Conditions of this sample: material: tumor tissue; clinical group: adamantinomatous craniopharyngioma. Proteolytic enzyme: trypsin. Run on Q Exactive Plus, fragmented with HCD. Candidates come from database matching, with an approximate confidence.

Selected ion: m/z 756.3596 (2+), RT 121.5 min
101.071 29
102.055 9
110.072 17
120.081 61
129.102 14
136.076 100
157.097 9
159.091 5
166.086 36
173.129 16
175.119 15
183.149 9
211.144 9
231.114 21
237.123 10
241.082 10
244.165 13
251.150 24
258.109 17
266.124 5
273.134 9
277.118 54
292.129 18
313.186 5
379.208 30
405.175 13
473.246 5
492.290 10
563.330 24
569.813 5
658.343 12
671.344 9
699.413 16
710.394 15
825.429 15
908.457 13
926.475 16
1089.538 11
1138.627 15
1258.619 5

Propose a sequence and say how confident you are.
LHQLAFDTYQEF
ID confidence: firm

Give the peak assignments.
  101.07 immonium Q
  102.06 immonium E
  110.07 immonium H
  120.08 immonium F
  136.08 immonium Y
  166.09 y1
  251.15 b2
  258.11 internal-QE
  266.12 internal-HQ
  277.12 y2-H2O
  292.13 internal-YQ
  313.19 internal-QLA
  379.21 b3
  405.18 y3-H2O
  492.29 b4
  563.33 b5
  710.39 b6
  825.43 b7
  908.46 b8-H2O
  926.48 b8
  1089.54 b9

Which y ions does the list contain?
y1.

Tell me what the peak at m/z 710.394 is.
m/z 710.394 = b6; the first 6 residues (LHQLAF), charge 1+.